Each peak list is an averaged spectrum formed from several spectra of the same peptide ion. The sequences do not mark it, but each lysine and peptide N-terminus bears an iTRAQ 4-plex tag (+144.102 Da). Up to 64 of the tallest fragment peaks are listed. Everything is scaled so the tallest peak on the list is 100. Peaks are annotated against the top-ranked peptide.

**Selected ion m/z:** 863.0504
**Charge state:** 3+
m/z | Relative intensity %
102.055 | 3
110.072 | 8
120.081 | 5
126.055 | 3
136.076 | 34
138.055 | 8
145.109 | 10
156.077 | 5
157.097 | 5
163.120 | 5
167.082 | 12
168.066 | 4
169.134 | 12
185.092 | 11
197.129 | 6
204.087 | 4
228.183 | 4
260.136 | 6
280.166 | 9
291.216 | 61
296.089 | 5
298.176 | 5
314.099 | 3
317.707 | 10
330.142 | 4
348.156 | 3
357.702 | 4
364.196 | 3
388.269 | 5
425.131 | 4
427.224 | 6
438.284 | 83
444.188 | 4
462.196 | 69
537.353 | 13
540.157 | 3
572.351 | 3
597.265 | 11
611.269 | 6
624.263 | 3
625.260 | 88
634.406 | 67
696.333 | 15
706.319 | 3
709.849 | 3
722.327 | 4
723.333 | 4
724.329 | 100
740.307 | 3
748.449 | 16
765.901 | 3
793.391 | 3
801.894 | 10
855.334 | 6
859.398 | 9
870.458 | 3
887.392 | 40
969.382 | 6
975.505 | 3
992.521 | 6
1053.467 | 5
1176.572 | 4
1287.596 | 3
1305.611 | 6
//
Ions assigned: {"y1": 291.216, "y2": 438.284, "y3": 537.353, "y4": 634.406, "y4(2+)": 317.707, "y5": 748.449, "y7": 992.521, "b1": 260.136, "b3": 462.196, "b4": 625.260, "b5": 724.329, "b6": 887.392, "y9-98": 1176.572, "y10-98": 1305.611, "y11-98(2+)": 709.849, "y13-98(2+)": 801.894, "b3-18": 444.188, "b5-18": 706.319, "b8-18": 1053.467, "a4": 597.265, "a5": 696.333, "a6": 859.398, "int. PS-28": 157.097, "int. PS-18": 167.082, "int. PV-28": 169.134, "int. PS": 185.092, "int. PV": 197.129, "int. PSL-18": 280.166, "int. PSL": 298.176, "int. YPS-18": 330.142, "int. YPS": 348.156, "int. PSLE": 427.224, "imm(E)": 102.055, "imm(F)": 120.081, "imm(Y)": 136.076, "whole tag": 145.109}
Interpretation: DSDYVYPSLES[Phospho]DEDNPVFK
How sure: 0.60
Competing matches: DSDYVYPS[Phospho]LESDEDNPVFK 0.35
The site of the modification is ambiguous.
Source protein: Lysine-specific demethylase PHF2 (Phf2, Q9WTU0)

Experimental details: Species of origin: Mus musculus. The experiment used HCD for fragmentation.